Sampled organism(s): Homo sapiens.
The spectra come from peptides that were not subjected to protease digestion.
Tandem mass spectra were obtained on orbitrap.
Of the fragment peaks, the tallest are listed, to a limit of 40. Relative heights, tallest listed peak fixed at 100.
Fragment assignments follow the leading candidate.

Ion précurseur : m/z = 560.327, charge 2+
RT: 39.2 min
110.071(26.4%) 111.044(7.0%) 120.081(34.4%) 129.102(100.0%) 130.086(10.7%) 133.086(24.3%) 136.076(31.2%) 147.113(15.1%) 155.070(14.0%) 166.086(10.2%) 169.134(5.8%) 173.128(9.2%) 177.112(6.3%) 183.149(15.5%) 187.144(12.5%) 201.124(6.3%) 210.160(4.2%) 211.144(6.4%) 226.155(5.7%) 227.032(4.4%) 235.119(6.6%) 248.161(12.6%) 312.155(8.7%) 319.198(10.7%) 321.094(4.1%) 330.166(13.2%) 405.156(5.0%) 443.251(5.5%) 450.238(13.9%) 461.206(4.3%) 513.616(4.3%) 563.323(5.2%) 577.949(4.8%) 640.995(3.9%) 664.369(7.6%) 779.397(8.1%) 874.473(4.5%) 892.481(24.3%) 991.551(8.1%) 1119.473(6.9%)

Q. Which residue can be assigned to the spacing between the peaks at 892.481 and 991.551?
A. The two peaks differ by 99.070; this matches valine (V), residue mass 99.068.

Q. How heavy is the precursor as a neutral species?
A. Neutral mass = 2 × (m/z − 1.00728) = 1118.639 Da.

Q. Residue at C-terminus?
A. Lysine, written K.

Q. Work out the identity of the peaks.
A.
129.10	y1-H2O
130.09	y1-NH3
147.11	y1
210.16	b2-H2O
211.14	b2-NH3
248.16	y2
312.16	internal LDT-H2O
319.20	y3
330.17	internal LDT
443.25	internal LDTI
450.24	y4
461.21	internal DTIM
563.32	y5
664.37	y6
779.40	y7
874.47	y8-H2O
892.48	y8
991.55	y9

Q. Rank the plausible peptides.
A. KVLDTIMATK
Probability correct: 99%
Next best: -

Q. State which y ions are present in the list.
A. y1, y2, y3, y4, y5, y6, y7, y8 and y9.

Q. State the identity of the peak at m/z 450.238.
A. m/z 450.238 is labelled y4, which refers to the last 4 residues (MATK), charge 1+.

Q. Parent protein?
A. Protein mono-ADP-ribosyltransferase PARP14 (PARP14, Q460N5), residues 278 to 287.